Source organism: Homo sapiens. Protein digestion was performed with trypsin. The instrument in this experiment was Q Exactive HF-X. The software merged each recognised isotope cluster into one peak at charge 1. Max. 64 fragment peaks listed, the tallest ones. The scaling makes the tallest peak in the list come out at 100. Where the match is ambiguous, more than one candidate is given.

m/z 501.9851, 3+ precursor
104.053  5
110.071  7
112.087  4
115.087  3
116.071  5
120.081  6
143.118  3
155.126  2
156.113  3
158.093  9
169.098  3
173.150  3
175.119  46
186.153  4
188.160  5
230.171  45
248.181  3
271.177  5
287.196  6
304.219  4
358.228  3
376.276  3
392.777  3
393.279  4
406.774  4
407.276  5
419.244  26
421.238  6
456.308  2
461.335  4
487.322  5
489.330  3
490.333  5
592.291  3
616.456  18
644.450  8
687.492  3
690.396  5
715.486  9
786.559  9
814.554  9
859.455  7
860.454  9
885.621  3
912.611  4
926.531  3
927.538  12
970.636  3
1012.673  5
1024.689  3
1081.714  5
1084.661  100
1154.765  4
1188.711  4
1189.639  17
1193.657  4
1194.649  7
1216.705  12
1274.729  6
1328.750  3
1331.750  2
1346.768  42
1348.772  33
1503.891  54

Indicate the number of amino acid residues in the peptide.
9 residues long.

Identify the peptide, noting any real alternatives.
[TMT6plex]-QK[TMT6plex]VPLGTFR
Confidence in the match: high, 99%

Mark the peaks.
Imm-R-NH3 (112.087); Imm-F (120.081); y1-NH3 (158.093); y1 (175.119); intact tag (230.171); b1 (358.228); b4++ (456.308); a2 (687.492); y6 (690.396); b2 (715.486); a3 (786.559); b3 (814.554); b5 (1024.689); b6 (1081.714)

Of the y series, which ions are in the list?
y1 and y6.